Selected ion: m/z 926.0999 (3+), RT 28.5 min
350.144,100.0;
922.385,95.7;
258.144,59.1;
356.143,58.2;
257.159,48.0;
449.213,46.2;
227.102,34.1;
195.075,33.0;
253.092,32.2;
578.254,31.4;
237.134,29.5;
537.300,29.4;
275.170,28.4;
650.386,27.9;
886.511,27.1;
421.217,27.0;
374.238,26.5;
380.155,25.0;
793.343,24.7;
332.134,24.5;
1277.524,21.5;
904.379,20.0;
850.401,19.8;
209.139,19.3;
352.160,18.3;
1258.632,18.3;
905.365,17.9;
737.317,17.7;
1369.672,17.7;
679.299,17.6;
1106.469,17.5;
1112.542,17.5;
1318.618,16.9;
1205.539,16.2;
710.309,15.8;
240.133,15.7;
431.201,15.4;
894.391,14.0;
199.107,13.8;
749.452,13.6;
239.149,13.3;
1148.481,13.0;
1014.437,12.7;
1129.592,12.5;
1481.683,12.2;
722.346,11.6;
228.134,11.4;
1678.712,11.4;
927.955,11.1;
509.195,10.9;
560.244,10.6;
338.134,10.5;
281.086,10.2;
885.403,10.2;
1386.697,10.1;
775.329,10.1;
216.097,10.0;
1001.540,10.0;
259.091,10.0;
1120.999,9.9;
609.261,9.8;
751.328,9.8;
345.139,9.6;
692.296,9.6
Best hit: PDHVETNEPEEIQEQDHVLYVQK (prob. 95%)
Chemical formula: C120H182N32O44
Theoretical neutral mass: 2775.2988 Da
Precursor error: -7.5 ppm
Share of listed intensity explained: 81%
Bond coverage: 18 of 22
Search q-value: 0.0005
Protein: Translation initiation factor 1 (eIF-1/SUI1) (Fjoh_2838, A5FG13)
Position in protein: 12-34
Species: Flavobacterium johnsoniae
Peak annotations:
350.144,100.0 <b3+>;
922.385,95.7 <b8+>;
258.144,59.1 <y2-NH3+>;
356.143,58.2 <internal-EPE>;
257.159,48.0 <y2-H2O+>;
449.213,46.2 <b4+>;
227.102,34.1 <internal-EP>;
195.075,33.0 <b2-H2O+>;
253.092,32.2 <internal-DH>;
578.254,31.4 <b5+>;
237.134,29.5 <internal-HV>;
537.300,29.4 <y4+>;
275.170,28.4 <y2+>;
650.386,27.9 <y5+>;
886.511,27.1 <y7+>;
421.217,27.0 <a4+>;
374.238,26.5 <y3+>;
380.155,25.0 <unassigned>;
793.343,24.7 <b7+>;
332.134,24.5 <b3-H2O+>;
1277.524,21.5 <b11+>;
904.379,20.0 <b8-H2O+>;
850.401,19.8 <unassigned>;
209.139,19.3 <internal-HV-CO>;
352.160,18.3 <internal-DHV>;
1258.632,18.3 <y10+>;
905.365,17.9 <b8-NH3+>;
737.317,17.7 <unassigned>;
1369.672,17.7 <y11-NH3+>;
679.299,17.6 <b6+>;
1106.469,17.5 <unassigned>;
1112.542,17.5 <unassigned>;
1318.618,16.9 <unassigned>;
1205.539,16.2 <unassigned>;
710.309,15.8 <unassigned>;
240.133,15.7 <unassigned>;
431.201,15.4 <b4-H2O+>;
894.391,14.0 <a8+>;
199.107,13.8 <internal-EP-CO>;
749.452,13.6 <y6+>;
239.149,13.3 <unassigned>;
1148.481,13.0 <b10+>;
1014.437,12.7 <b17++>;
1129.592,12.5 <y9+>;
1481.683,12.2 <unassigned>;
722.346,11.6 <unassigned>;
228.134,11.4 <internal-VQ>;
1678.712,11.4 <unassigned>;
927.955,11.1 <y15++>;
509.195,10.9 <unassigned>;
560.244,10.6 <b5-H2O+>;
338.134,10.5 <internal-EPE-H2O>;
281.086,10.2 <unassigned>;
885.403,10.2 <unassigned>;
1386.697,10.1 <y11+>;
775.329,10.1 <b7-H2O+>;
216.097,10.0 <internal-TN>;
1001.540,10.0 <y8+>;
259.091,10.0 <internal-EE>;
1120.999,9.9 <unassigned>;
609.261,9.8 <unassigned>;
751.328,9.8 <b13-NH3++>;
345.139,9.6 <internal-ETN>;
692.296,9.6 <unassigned>

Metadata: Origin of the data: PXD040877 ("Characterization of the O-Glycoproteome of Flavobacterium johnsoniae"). The sample was sourced from Flavobacterium johnsoniae UW101. Conditions of this sample: strain: UW101; material: soluble fraction; extract: SDS-PAGE gel bands, trypsin digest. Digestion enzyme: trypsin. For these measurements the instrument was Orbitrap Fusion Lumos.